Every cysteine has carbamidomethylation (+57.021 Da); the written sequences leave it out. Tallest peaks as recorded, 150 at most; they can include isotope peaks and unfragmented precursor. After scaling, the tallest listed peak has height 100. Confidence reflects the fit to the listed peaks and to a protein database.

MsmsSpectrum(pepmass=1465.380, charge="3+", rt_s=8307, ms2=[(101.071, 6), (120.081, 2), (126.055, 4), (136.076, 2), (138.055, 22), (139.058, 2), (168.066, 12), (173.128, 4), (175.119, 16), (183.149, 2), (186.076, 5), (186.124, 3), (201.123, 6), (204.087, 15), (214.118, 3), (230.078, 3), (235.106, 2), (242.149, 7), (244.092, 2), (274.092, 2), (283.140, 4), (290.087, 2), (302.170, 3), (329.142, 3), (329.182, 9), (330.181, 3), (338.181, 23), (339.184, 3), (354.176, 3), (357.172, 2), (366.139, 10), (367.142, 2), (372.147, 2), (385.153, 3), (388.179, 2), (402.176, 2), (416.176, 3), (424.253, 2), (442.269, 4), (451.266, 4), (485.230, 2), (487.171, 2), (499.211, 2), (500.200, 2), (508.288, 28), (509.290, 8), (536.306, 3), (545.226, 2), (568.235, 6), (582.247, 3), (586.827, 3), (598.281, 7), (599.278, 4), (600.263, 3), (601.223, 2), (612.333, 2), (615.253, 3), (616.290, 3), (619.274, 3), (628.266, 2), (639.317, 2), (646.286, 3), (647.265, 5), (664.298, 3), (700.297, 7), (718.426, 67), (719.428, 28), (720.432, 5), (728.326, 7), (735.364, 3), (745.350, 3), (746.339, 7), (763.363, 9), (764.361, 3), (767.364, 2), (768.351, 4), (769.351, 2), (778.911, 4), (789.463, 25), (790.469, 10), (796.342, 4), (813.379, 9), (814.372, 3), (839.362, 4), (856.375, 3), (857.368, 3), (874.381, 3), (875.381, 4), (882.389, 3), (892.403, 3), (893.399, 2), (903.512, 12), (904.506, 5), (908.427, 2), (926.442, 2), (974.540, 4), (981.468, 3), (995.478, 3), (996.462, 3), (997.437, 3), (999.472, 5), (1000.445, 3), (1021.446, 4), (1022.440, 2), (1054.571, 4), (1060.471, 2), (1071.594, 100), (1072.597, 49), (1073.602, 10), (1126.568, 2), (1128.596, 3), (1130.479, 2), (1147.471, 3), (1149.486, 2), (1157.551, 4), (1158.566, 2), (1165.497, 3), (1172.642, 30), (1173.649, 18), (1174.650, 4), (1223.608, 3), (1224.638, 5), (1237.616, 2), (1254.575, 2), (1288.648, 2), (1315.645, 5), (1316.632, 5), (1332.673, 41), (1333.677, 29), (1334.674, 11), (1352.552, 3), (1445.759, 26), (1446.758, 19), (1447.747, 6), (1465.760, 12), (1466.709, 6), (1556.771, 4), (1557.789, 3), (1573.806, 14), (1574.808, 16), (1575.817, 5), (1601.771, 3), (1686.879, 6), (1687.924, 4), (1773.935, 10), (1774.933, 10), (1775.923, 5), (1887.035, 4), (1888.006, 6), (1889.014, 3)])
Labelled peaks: 1071.594 -> y10, 718.426 -> y6, 1072.597 -> y10 iso1, 1332.673 -> y12, 1172.642 -> y11, 1333.677 -> y12 iso1, 719.428 -> y6 iso1, 508.288 -> y4, 1445.759 -> y13, 789.463 -> y7, 338.181 -> y2, 1446.758 -> y13 iso1, 1173.649 -> y11 iso1, 175.119 -> y1, 1574.808 -> y14 iso1, 1573.806 -> y14, 903.512 -> y8, 1334.674 -> y12 iso2, 1773.935 -> y16, 1774.933 -> y16 iso1, 1073.602 -> y10 iso2, 790.469 -> y7 iso1, 329.182 -> SLQ internal, 763.363 -> b7, 509.290 -> y4 iso1, 746.339 -> b7-NH3, 242.149 -> LQ internal, 201.123 -> SL internal, 1686.879 -> y15, 101.071 -> Q immonium, 1575.817 -> y14 iso2, 1775.923 -> y16 iso2, 720.432 -> y6 iso2, 647.265 -> b6-NH3, 1315.645 -> y12-NH3, 442.269 -> LSLQ internal, 283.140 -> PAN internal, 1887.035 -> y17, 1556.771 -> y14-NH3, 974.540 -> y9, 1021.446 -> b9, 1174.650 -> y11 iso2, 1054.571 -> y10-NH3, 451.266 -> y3, 875.381 -> b8-NH3, 173.128 -> SL-CO internal, 745.350 -> b7-H2O, 330.181 -> SLQ internal iso1, 416.176 -> SDNV internal, 892.403 -> b8, 339.184 -> y2 iso1, 664.298 -> b6, 764.361 -> b7 iso1, 536.306 -> y10++, 646.286 -> b6-H2O, 735.364 -> a7, 1165.497 -> b11, 186.124 -> NV-CO internal, 230.078 -> DN internal, 586.827 -> y11++, 214.118 -> NV internal, 354.176 -> PANA internal, 136.076 -> Y immonium, 893.399 -> b8 iso1, 235.106 -> b2, 244.092 -> DQ internal, 1060.471 -> b10-H2O, 120.081 -> F immonium, 1022.440 -> b9 iso1
Possible identities:
1) FSLSDNVEEGSWSASVLDQQDNVLSLQLCTPANAPIGLYR (0.99)
Modifications: only the fixed ones
Molecular formula: C191H297N51O66S
Monoisotopic mass: 4393.1172 Da
Explained intensity: 71%
Protein's organism: Mus musculus
Stretches of unproven order: F1-S2, L3-N6, G10-S11, W12-V23, P35-I36

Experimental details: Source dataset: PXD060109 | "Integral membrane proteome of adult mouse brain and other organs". The material is from Mus musculus. The sample: genotype: wild type; material: bladder; extract: integral membrane fraction (carbonate-extracted); time: adult. The proteins underwent trypsin digestion.